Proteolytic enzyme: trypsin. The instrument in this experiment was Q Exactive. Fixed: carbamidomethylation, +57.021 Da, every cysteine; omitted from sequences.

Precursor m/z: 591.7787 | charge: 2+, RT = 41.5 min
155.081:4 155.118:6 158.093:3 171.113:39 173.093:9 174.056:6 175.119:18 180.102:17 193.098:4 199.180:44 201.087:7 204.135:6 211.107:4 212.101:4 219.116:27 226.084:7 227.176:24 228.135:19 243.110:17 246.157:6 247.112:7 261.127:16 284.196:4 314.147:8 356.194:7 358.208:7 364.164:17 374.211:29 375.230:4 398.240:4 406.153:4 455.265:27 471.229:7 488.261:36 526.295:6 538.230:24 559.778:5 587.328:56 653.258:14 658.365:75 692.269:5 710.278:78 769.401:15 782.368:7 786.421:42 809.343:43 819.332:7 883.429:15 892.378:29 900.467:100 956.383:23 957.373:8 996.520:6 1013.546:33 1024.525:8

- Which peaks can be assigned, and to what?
  y2+ +GK = 204.14 | y3+ +C = 364.16 | y5+ +SS = 538.23 | y6+ +D = 653.26 | y7+ +G = 710.28 | y8+ +V = 809.34 | y9+ +M[Oxidation] = 956.38 | b2+ +LL = 227.18 | b3+ +M[Oxidation] = 374.21 | y7-H2O+ = 692.27 | b4-H2O+ = 455.27 | a2+ = 199.18 | precursor-CH4SO++ = 559.78

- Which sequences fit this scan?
  1. LLM[Oxidation]VGDSSCGK | 99%

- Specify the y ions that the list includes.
  y2, y3, y5, y6, y7, y8 and y9.